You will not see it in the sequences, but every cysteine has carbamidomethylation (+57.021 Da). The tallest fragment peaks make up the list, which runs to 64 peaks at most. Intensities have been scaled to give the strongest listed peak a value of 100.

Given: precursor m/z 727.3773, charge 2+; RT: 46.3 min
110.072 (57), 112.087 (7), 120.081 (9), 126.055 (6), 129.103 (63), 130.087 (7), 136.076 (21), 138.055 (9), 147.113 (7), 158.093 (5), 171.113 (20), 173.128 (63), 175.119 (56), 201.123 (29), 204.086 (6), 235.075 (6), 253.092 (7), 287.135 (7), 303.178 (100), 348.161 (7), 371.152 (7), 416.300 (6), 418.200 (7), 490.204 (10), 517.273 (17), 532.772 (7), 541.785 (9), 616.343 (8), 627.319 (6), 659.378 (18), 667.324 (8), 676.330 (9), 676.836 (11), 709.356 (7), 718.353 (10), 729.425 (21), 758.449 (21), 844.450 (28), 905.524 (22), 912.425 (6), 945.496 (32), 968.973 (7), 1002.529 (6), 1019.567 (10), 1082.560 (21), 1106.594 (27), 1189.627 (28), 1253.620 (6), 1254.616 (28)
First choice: TVM[Oxidation]SNFVNELRK, confident
Mods: oxidation on M3
Molecular formula: C62H104N18O20S
Monoisotopic mass: 1452.7395 Da
Protein's organism: Dreissena polymorpha
Stretches of unproven order: T1-V2, N8-E9, L10-R11
What each peak is:
110.072 57 ?
112.087 7 R-NH3 immonium
120.081 9 F immonium
126.055 6 ?
129.103 63 y1-H2O
130.087 7 y1-NH3
136.076 21 ?
138.055 9 ?
147.113 7 y1
158.093 5 ?
171.113 20 ?
173.128 63 a2
175.119 56 ?
201.123 29 b2
204.086 6 ?
235.075 6 ?
253.092 7 ?
287.135 7 ?
303.178 100 ?
348.161 7 b3
371.152 7 ?
416.300 6 y3
418.200 7 ?
490.204 10 ?
517.273 17 ?
532.772 7 ?
541.785 9 ?
616.343 8 ?
627.319 6 y10^2
659.378 18 y5
667.324 8 ?
676.330 9 ?
676.836 11 ?
709.356 7 ?
718.353 10 ?
729.425 21 ?
758.449 21 y6
844.450 28 ?
905.524 22 y7
912.425 6 ?
945.496 32 ?
968.973 7 ?
1002.529 6 y8-NH3
1019.567 10 y8
1082.560 21 ?
1106.594 27 y9
1189.627 28 y10-CH4SO
1253.620 6 y10
1254.616 28 ?

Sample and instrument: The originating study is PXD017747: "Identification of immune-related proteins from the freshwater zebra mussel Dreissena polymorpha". The sample was sourced from Dreissena polymorpha. Proteins were cut into peptides with trypsin. Acquisition instrument: Q Exactive HF.